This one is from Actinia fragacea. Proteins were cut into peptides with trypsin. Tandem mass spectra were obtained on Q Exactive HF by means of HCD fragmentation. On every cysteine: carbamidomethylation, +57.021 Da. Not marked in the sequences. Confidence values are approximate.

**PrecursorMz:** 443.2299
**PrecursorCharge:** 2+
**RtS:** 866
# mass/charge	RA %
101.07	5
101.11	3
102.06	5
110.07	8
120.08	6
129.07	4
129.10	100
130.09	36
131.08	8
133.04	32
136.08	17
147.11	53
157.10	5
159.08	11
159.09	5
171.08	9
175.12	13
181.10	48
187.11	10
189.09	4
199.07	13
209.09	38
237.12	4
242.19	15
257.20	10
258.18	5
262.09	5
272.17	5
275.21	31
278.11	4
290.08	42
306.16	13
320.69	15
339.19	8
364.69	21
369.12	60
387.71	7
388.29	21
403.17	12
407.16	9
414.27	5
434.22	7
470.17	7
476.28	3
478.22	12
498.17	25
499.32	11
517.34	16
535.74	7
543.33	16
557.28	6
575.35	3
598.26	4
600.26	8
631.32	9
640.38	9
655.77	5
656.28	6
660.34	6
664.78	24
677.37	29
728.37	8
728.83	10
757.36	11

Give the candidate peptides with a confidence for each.
[-17.0265]-QPCELKK
Match confidence: 99%
Competing matches: none in contention

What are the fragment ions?
101.07 -> imm. Q, 101.11 -> imm. K, 102.06 -> imm. E, 129.10 -> y1-18, 130.09 -> y1-17, 133.04 -> imm. C(cam), 147.11 -> y1, 181.10 -> a2, 209.09 -> b2, 242.19 -> internal LK, 257.20 -> y2-18, 258.18 -> y2-17, 262.09 -> internal CE-28, 275.21 -> y2, 290.08 -> internal CE, 339.19 -> y5^2+, 369.12 -> b3, 387.71 -> y6^2+, 388.29 -> y3, 403.17 -> internal CEL, 434.22 -> precursor-18^2+, 470.17 -> a4, 498.17 -> b4, 499.32 -> y4-18, 517.34 -> y4, 660.34 -> y5-17, 677.37 -> y5

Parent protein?
NPC intracellular cholesterol transporter 2-like (LOC116295019, A0A6P8HQC9, Actinia tenebrosa), residues 47 to 53.

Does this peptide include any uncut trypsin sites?
Uncut after K6; total 1.

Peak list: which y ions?
y1, y2, y3, y4, y5 and y6.